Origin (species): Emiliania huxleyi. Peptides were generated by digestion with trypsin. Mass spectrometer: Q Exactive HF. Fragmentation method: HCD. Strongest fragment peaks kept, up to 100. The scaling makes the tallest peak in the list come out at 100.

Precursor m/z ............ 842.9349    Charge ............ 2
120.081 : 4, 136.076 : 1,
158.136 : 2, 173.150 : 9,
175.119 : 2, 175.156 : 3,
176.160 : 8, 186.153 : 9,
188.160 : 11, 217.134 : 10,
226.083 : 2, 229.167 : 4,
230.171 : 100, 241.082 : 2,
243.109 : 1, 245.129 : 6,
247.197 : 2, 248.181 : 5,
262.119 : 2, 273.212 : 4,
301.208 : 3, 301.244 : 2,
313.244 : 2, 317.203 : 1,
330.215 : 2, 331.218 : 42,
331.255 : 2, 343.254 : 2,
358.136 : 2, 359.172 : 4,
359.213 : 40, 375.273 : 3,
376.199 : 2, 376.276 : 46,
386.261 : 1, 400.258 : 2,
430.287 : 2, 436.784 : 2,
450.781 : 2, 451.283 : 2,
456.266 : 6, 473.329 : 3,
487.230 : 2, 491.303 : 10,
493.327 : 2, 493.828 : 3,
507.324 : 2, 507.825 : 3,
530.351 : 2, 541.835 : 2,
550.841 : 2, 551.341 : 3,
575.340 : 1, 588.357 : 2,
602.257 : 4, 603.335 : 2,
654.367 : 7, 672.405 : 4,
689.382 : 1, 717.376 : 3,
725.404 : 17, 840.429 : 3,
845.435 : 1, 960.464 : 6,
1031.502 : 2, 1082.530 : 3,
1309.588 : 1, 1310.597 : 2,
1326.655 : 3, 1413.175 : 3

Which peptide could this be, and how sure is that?
(+229.16)-EPFNQDAYDK(+229.16) (confidence 0.99)

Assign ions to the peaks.
* 376.276 = y1+
* 491.303 = y2+
* 654.367 = y3+
* 725.404 = y4+
* 840.429 = y5+
* 1082.530 = y7+
* 1326.655 = y9+
* 359.213 = b1+
* 456.266 = b2+
* 603.335 = b3+
* 717.376 = b4+
* 845.435 = b5+
* 960.464 = b6+
* 1031.502 = b7+
* 1309.588 = b9+
* 331.218 = a1+
* 575.340 = a3+
* 689.382 = a4+
* 217.134 = internal PF-CO
* 243.109 = internal NQ
* 245.129 = internal PF
* 262.119 = internal FN
* 358.136 = internal NQD
* 359.172 = internal PFN
* 487.230 = internal PFNQ
* 602.257 = internal PFNQD
* 120.081 = imm. F
* 136.076 = imm. Y
* 230.171 = whole tag